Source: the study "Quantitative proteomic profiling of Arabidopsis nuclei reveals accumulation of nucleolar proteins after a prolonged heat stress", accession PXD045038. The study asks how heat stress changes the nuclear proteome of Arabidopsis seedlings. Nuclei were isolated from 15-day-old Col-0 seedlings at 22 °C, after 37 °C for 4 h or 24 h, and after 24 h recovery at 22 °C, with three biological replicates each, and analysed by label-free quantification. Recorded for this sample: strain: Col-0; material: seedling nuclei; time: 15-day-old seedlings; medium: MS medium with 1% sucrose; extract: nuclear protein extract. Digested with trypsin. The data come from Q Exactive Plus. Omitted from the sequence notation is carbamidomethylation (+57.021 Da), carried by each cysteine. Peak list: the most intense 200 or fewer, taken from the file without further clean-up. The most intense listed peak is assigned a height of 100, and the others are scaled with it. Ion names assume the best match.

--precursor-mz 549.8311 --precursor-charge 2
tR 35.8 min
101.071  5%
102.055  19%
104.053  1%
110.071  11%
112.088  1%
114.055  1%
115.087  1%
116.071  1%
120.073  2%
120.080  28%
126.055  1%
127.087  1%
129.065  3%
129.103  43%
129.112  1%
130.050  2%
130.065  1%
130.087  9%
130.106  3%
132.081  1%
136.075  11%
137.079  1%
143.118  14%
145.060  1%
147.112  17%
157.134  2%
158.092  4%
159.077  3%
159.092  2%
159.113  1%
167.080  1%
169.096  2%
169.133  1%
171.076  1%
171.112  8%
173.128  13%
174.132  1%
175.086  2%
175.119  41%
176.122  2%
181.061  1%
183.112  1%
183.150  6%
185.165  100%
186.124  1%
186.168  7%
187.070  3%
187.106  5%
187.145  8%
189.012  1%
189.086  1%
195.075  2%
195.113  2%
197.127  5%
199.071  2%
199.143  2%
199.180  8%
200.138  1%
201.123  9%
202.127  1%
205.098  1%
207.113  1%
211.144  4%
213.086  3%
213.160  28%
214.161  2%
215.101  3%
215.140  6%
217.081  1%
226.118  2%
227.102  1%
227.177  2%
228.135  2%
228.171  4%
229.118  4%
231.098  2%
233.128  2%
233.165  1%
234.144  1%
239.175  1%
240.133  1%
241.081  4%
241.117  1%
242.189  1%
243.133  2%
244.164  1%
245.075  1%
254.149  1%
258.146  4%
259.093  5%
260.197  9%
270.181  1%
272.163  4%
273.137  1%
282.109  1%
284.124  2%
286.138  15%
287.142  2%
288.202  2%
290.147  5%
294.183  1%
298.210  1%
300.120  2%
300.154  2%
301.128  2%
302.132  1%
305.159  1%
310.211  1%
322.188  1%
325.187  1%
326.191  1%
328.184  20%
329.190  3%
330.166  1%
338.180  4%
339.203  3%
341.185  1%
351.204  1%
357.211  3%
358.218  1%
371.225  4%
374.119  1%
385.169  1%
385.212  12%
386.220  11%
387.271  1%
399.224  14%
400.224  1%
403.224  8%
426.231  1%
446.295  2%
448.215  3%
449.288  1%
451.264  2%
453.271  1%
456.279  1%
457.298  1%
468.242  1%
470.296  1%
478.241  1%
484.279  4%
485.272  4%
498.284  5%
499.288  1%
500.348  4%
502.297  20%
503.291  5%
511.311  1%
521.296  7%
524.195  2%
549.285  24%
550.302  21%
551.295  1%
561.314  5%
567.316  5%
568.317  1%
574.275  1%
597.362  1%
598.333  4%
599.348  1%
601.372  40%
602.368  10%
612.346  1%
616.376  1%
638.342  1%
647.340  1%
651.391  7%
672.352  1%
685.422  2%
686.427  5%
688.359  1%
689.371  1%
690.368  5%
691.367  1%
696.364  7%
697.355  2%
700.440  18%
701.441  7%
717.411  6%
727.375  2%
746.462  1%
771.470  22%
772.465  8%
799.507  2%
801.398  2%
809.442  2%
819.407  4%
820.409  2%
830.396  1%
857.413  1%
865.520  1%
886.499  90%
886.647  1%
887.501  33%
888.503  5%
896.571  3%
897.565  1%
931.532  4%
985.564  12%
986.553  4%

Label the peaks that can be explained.
y1+ +R 175.119
y2+ +D 290.147
y3+ +L 403.224
y4+ +V 502.297
y5+ +V 601.372
y6+ +V 700.440
y7+ +A 771.470
y8+ +D 886.499
y9+ +V 985.564
b2+ +IV 213.160
b3+ +D 328.184
b4+ +A 399.224
b5+ +V 498.284
b6+ +V 597.362
y1-NH3+ 158.092
y3-H2O+ 385.212
y4-H2O+ 484.279
y4-NH3+ 485.272
a2+ 185.165
a5+ 470.296
internal-AV-CO 143.118
internal-DA-CO 159.077
internal-AV 171.112
internal-DA 187.070
internal-VD-CO 187.106
internal-VV 199.143
internal-LD-CO 201.123
internal-VD 215.101
internal-LD 229.118
internal-AVV 270.181
internal-VDA 286.138
internal-VVV 298.210
imm(R-NH3) 112.088
imm(R) 129.112
y1+ 13C 176.122
a2+ 13C 186.168
internal-LD-CO 13C 202.127
b2+ 13C 214.161
internal-VDA 13C 287.142
b3+ 13C 329.190
b4+ 13C 400.224
b5+ 13C 499.288
y6+ 13C 701.441
y8+ 13C 887.501
y8+ 13C2 888.503

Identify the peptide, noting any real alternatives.
IVDAVVVLDR
Conf.: 0.99

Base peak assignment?
m/z 185.165 corresponds to a2+, i.e. the first 2 residues (IV), charge 1+, minus CO.

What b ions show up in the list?
b2, b3, b4, b5 and b6.

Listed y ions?
y1, y2, y3, y4, y5, y6, y7, y8 and y9.

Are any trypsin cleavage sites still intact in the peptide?
No, none.